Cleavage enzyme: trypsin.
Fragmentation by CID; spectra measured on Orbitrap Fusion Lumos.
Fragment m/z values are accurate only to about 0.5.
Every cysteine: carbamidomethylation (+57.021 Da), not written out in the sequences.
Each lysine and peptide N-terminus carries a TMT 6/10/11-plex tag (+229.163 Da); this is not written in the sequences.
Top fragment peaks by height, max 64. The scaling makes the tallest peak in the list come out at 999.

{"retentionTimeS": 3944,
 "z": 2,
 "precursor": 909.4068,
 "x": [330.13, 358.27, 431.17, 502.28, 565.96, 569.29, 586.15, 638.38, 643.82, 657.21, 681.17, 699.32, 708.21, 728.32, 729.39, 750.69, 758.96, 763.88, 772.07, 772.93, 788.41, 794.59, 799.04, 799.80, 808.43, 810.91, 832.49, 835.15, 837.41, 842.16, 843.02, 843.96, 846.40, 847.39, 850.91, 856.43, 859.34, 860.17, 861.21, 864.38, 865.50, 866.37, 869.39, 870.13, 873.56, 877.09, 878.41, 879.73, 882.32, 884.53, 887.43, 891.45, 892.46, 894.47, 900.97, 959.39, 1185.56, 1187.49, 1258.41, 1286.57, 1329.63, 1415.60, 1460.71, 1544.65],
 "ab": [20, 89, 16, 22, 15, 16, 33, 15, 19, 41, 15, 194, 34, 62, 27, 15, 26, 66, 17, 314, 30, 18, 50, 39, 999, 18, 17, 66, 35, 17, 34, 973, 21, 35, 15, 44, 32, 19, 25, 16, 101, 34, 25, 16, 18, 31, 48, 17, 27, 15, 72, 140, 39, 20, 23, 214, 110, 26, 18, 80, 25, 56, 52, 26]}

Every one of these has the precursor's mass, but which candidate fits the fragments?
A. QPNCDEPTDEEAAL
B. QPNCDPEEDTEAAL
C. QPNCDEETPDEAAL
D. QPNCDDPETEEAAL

D: QPNCDDPETEEAAL. The b and y ions that match come to 8 for A, 8 for B, 7 for C and 11 for D.

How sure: firm
Interpreted peaks: 330.13 [a1+] | 358.27 [b1+] | 569.29 [b3+] | 729.39 [b4+] | 859.34 [y8+] | 860.17 [y8+ isotope] | 959.39 [b6+] | 1185.56 [b8+] | 1286.57 [b9+] | 1415.60 [b10+] | 1460.71 [y13+] | 1544.65 [b11+]